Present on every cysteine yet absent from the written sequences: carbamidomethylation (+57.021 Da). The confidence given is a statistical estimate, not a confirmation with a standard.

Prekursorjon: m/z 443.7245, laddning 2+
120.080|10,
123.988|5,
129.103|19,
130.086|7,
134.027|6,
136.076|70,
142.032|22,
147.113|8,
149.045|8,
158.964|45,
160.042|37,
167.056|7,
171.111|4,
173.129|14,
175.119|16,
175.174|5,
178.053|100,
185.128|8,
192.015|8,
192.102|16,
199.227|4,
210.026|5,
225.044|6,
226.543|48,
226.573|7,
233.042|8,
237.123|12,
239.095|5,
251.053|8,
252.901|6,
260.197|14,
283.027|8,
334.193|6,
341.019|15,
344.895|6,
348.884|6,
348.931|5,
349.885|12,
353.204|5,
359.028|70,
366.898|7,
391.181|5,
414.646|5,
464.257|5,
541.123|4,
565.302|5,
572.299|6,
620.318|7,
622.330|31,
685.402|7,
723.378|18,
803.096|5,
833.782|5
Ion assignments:
y1 +R	175.119
y4 +AFA	464.257
y6 +GT	622.330
y7 +T	723.378
a2	237.123
F immonium	120.080
Y immonium	136.076
Potential peptides:
#1 YTGTAFAR: secure, 99%
Mods: none | Calculated monoisotopic mass: 885.4345 Da | Bond coverage: 4 of 7 | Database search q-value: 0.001 | Neutral mass: 885.434 Da

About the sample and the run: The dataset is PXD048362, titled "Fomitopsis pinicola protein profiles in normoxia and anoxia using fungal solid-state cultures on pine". The specimen is from Fomitopsis pinicola. Proteolysis was carried out with trypsin. Data were collected on Orbitrap Exploris 480.